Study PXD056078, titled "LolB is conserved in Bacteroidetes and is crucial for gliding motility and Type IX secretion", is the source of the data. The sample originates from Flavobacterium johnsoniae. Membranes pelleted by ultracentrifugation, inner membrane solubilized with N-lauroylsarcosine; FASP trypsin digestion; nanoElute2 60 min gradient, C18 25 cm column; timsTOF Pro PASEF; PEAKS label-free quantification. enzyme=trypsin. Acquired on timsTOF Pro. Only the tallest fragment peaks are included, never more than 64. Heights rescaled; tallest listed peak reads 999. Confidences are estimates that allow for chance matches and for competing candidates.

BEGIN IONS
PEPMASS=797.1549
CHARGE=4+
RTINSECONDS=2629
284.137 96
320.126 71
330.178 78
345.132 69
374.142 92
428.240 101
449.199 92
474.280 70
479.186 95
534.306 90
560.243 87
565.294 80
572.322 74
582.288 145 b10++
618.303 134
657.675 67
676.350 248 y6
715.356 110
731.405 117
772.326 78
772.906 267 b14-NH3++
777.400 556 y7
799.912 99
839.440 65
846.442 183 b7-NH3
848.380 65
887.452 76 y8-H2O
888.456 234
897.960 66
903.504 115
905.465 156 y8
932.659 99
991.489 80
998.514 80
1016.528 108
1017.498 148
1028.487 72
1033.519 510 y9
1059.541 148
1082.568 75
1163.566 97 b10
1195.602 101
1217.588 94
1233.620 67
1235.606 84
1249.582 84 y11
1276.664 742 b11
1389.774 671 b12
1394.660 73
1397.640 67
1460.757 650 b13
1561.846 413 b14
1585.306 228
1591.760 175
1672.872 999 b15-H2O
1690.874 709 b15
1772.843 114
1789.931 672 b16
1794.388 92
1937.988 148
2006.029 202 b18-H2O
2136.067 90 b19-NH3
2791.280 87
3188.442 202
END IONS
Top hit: HILIDRDENGILATEVFSEQQTSDDVLK
Confidence in the match: fairly high
Calculated monoisotopic mass: 3184.5888 Da; Bonds covered: 12 of 27; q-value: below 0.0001; Neutral mass: 3184.590 Da; Order taken from the database: H1-G10, S18-E19, S23-K28